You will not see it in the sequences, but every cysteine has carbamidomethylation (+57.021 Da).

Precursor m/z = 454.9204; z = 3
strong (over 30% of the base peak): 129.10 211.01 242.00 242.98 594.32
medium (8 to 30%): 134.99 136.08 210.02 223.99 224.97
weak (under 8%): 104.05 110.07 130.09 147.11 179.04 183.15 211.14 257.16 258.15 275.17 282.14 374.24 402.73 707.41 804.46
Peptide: MKPTTPLGYVQK
Confidence in the match: firm, 99%
Mods: none | Molecular formula: C62H103N15O17S | Precursor error: +1.2 ppm | Bonds covered: 6 of 11 | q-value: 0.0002 | Source protein: Tsi6 domain-containing protein (PP_3102, Q88I97) | Species: Pseudomonas putida | Neutral mass: 1361.739 Da | Residues whose order the peaks leave open: M1-T5, G8-Y9
Peak assignments:
y_1: 147.11
y_2: 275.17
y_3: 374.24
y_5: 594.32
y_6: 707.41
y_7: 804.46
y_7++: 402.73
y_1-H2O: 129.10
y_1-NH3: 130.09
y_2-H2O: 257.16
y_2-NH3: 258.15
imm. M: 104.05
imm. Y: 136.08

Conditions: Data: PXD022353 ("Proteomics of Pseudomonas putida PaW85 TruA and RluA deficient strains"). Sample organism: Pseudomonas putida KT2440. Sample conditions: strain: PaW85 (KT2440 isogenic); material: whole cells; genotype: truA deletion; medium: M9 glucose + casamino acids; time: mid-log phase. The digestion used trypsin. MS used: LTQ Orbitrap XL.